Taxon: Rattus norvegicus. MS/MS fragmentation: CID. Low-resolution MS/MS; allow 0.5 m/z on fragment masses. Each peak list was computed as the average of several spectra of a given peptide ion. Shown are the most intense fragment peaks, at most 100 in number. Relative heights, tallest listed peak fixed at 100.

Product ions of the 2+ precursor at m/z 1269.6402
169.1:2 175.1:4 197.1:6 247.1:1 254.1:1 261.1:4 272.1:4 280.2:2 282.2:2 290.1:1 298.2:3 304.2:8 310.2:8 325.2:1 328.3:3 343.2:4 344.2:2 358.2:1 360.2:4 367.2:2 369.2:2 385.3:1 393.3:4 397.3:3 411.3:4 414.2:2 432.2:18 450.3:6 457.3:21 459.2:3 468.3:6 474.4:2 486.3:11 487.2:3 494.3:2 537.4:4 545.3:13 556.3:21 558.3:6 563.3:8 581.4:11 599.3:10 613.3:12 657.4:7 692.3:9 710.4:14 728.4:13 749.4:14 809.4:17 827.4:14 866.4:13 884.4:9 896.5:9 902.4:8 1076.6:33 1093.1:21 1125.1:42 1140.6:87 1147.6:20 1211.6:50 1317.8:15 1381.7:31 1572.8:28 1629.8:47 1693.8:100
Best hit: STTPVIM[Oxidation]VGPGTGIAPFM[Oxidation]GFIQER (confidence 99%)
PTMs: oxidation on M7 and oxidation on M18; Chemical formula: C113H180N28O34S2; Monoisotopic mass: 2537.2658 Da; Protein's organism: Rattus norvegicus; Residues whose order the peaks leave open: S1-T3, M7-V8, P10-T12, G13-I14, P16-F17
Labelled peaks:
  175.1 y1
  272.1 b3-18
  290.1 b3
  304.2 y2
  369.2 b4-18
  414.2 y3-18
  432.2 y3
  468.3 b5-18
  486.3 b5
  487.2 b5 13C
  545.3 y4
  581.4 b6-18
  599.3 b6
  692.3 y5
  728.4 b7-18
  749.4 y6
  827.4 b8-18
  884.4 b9-18
  896.5 y7
  902.4 b9
  1076.6 y20^2+
  1125.1 y21^2+
  1140.6 y9
  1211.6 y10
  1381.7 y12
  1693.8 y16